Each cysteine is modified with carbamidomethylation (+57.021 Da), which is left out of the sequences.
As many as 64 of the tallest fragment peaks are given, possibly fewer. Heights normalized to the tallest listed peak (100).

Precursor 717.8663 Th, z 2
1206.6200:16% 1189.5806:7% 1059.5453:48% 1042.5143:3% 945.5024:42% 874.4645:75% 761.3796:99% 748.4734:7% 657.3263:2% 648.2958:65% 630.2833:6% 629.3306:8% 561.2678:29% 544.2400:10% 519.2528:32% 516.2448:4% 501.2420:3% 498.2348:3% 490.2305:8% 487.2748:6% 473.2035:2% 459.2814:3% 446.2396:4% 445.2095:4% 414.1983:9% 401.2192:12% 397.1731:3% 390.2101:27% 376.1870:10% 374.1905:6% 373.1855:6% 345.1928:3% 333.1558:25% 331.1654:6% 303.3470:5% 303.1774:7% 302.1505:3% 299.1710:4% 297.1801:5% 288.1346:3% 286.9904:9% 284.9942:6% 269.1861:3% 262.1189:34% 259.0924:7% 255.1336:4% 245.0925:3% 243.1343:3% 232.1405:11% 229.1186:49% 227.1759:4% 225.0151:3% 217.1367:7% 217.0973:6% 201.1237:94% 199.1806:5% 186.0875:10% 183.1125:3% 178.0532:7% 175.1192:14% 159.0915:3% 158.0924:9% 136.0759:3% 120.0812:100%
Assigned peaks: y1 +R 175.1192, y2 +G 232.1405, y3 +A 303.1774, y4 +S 390.2101, y5 +E 519.2528, y6 +E 648.2958, y7 +L 761.3796, y8 +L 874.4645, y9 +A 945.5024, y10 +N 1059.5453, y11 +F 1206.6200, b2 +DL 229.1186, b3 +F 376.1870, b4 +N 490.2305, b5 +A 561.2678, y1-NH3 158.0924, y4-NH3 373.1855, y5-H2O 501.2420, y6-H2O 630.2833, y10-NH3 1042.5143, y11-NH3 1189.5806, b4-NH3 473.2035, b5-NH3 544.2400, b6-NH3 657.3263, a2 201.1237, internal-NA 186.0875, internal-LL-CO 199.1806, internal-LL 227.1759, internal-LE 243.1343, internal-EE 259.0924, internal-FN 262.1189, internal-NAL 299.1710, internal-FNA 333.1558, internal-LFNA 446.2396, imm(F) 120.0812
Match: DLFNALLEESAGR (secure, 99%)
PTMs: none
Elemental formula: C62H99N17O22
Monoisotopic mass: 1433.7151 Da
Precursor error: +2.1 ppm
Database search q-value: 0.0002
Order not shown by the fragments: D1-L2

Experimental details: Species sampled: Macrostomum lignano. Experimental condition: strain: DV1; material: tail tissue; extract: deglycosylated. Proteins were subjected to digestion with trypsin. Acquired on Q Exactive with HCD.